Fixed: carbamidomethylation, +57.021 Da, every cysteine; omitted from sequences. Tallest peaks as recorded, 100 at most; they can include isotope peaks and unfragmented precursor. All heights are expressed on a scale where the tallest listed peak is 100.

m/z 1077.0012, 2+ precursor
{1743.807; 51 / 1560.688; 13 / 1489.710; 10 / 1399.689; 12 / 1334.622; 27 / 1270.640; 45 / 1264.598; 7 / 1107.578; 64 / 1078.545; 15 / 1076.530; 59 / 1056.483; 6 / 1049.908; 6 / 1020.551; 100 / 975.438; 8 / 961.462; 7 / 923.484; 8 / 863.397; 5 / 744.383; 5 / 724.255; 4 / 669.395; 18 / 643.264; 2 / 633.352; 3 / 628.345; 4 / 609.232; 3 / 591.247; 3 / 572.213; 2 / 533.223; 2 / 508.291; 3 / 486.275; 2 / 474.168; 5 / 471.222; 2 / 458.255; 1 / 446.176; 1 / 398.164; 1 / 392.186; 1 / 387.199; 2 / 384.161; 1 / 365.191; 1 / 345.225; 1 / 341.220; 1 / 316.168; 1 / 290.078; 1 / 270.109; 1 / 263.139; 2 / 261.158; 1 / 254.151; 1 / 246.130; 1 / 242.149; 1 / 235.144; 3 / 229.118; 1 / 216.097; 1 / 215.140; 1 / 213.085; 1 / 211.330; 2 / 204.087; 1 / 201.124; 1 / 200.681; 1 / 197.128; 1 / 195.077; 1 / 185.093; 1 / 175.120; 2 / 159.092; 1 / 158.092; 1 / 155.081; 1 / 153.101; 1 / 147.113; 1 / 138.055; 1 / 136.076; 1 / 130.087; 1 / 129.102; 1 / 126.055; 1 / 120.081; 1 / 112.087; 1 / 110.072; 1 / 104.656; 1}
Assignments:
mz,ion
175.120,y(1)
345.225,y(3)
508.291,y(4)
923.484,y(9)
1020.551,y(10)
1107.578,y(11)
1270.640,y(12)
1399.689,y(13)
1743.807,y(16)
263.139,b(2)
158.092,y(1)-NH3
863.397,y(16)-H2O^2
235.144,a(2)
185.093,int. PS
197.128,int. TL-H2O
215.140,int. TL
216.097,int. GGT
474.168,int. PSCE
112.087,R-NH3 immonium
120.081,F immonium
136.076,Y immonium
Shortlist:
1) VYFPSCEYSPSGGTLYAVR, good, 90%
Mods: only the fixed ones; Molecular formula: C98H141N23O30S; Precursor error: -2.6 ppm; Matched intensity: 57%; Bond coverage: 10 of 18; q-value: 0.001; From protein: Micronemal protein 15 (MIC15, Q1PA41); Measured neutral mass: 2151.988 Da; Order not fixed by the main ion series: V1-Y2, P4-C6, S11-L15, A17-V18

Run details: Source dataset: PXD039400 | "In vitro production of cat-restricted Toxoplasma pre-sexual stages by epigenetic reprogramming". Organisms in this study: Homo sapiens and Toxoplasma gondii RH. Experimental condition: strain: RH AP2XII-1 mAID / AP2XI-2 mAID; material: infected human foreskin fibroblast cells; genotype: AP2XII-1 and AP2XI-2 conditional double knockdown (auxin-inducible degron); treatment: indole-3-acetic acid (AP2 depletion); time: 48 h; medium: DMEM with 10% fetal bovine serum. Enzyme: trypsin. The mass spectrometer used for acquisition was Q Exactive HF.